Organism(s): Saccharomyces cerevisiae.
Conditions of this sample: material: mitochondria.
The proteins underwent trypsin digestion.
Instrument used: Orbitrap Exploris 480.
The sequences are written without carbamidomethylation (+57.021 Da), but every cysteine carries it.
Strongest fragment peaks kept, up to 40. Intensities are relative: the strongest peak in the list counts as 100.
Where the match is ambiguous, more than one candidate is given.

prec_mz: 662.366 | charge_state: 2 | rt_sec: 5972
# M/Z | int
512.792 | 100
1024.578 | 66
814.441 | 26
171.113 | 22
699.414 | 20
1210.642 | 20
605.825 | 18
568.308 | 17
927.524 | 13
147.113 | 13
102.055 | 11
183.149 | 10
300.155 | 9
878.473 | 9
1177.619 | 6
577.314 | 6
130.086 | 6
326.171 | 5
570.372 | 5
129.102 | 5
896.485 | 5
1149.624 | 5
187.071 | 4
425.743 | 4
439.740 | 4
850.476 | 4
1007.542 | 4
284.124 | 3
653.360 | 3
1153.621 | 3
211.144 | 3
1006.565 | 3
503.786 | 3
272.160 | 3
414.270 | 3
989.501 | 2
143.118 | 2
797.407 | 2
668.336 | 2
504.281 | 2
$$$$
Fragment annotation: 102.055 -> imm E | 129.102 -> y1-18 | 130.086 -> y1-17 | 143.118 -> a2 | 147.113 -> y1 | 171.113 -> b2 | 183.149 -> internal PI-28 | 187.071 -> internal GE | 211.144 -> internal PI | 272.160 -> a3 | 284.124 -> internal GEP | 300.155 -> b3 | 326.171 -> internal PID | 414.270 -> y4 | 503.786 -> y9-18^2 | 504.281 -> y9-17^2 | 512.792 -> y9^2 | 568.308 -> y10-18^2 | 570.372 -> y5 | 577.314 -> y10^2 | 605.825 -> y11^2 | 653.360 -> prec-18^2 | 668.336 -> internal PIDERG | 699.414 -> y6 | 797.407 -> y7-17 | 814.441 -> y7 | 927.524 -> y8 | 1006.565 -> y9-18 | 1007.542 -> y9-17 | 1024.578 -> y9 | 1149.624 -> a11 | 1153.621 -> y10 | 1177.619 -> b11 | 1210.642 -> y11
First choice: IGEPIDERGPIK
Confidence in the match: 0.99
Other candidates: none in contention
Backbone bonds with an ion: 9 of 11 | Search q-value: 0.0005 | Organism: Saccharomyces cerevisiae | Specificity: one end was not made by the enzyme